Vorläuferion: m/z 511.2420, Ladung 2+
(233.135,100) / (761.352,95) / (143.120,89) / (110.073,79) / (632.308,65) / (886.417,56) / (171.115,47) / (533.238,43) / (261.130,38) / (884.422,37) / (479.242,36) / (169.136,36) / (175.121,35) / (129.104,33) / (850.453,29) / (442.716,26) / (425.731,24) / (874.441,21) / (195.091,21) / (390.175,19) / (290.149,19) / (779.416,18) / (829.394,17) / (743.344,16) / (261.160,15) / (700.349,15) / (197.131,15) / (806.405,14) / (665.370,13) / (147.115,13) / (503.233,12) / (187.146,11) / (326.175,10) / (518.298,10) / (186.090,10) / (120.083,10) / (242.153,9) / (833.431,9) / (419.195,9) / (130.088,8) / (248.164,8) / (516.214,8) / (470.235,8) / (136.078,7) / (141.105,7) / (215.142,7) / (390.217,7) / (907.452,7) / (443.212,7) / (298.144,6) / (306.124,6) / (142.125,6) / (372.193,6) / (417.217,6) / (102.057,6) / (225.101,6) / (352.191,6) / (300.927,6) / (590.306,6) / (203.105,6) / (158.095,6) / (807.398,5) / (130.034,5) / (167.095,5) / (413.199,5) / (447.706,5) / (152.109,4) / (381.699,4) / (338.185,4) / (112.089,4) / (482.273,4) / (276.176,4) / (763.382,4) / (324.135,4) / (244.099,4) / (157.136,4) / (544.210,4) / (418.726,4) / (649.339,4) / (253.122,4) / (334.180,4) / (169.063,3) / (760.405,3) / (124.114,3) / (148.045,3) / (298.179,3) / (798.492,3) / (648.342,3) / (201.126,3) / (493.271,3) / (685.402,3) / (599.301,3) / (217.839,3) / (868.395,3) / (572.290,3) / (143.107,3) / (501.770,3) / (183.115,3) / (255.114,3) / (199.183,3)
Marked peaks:
  102.06 immonium E
  112.09 immonium R-NH3
  158.10 y_1-NH3
  175.12 y_1
  197.13 b_2-CH4SO
  233.14 a_2
  261.13 b_2
  290.15 y_2
  326.18 b_3-CH4SO
  390.18 b_3
  419.20 y_3
  479.24 prec-CH4SO++
  516.21 y_4-NH3
  533.24 y_4
  632.31 y_5
  743.34 y_6-H2O
  761.35 y_6
  874.44 y_7
ID: M[Oxidation]LEVNEDR
P(correct): 99%
Calculated mass: 1020.4546 Da
Precursor error: +14.5 ppm
Matched intensity: 37%
Bonds covered: 7 of 7
Protein match: M20/M25/M40 family metallo-hydrolase (RAK27_06580, A0AAW9K1W3)
Location: 1-8
Measured neutral mass: 1020.469 Da
Stretches of unproven order: none
Probable co-eluting peptide: GLANFKENK [z=2] - y_1 147.12, b_2 171.12, b_3 242.15, y_2 261.16, y_4 518.30, y_5 665.37, b_7 760.41, y_6 779.42, y_7 850.45

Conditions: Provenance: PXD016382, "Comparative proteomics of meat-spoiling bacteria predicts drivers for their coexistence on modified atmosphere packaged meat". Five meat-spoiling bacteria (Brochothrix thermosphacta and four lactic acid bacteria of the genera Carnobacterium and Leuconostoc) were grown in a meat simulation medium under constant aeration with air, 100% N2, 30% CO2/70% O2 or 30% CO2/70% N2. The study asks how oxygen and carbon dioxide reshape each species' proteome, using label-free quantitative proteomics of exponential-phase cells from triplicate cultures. Sample details: material: bacterial cells; medium: meat simulation medium; time: exponential growth phase. Enzyme used for proteolysis: trypsin. The fragmentation method was HCD, and the measurements were made on Q Exactive HF-X.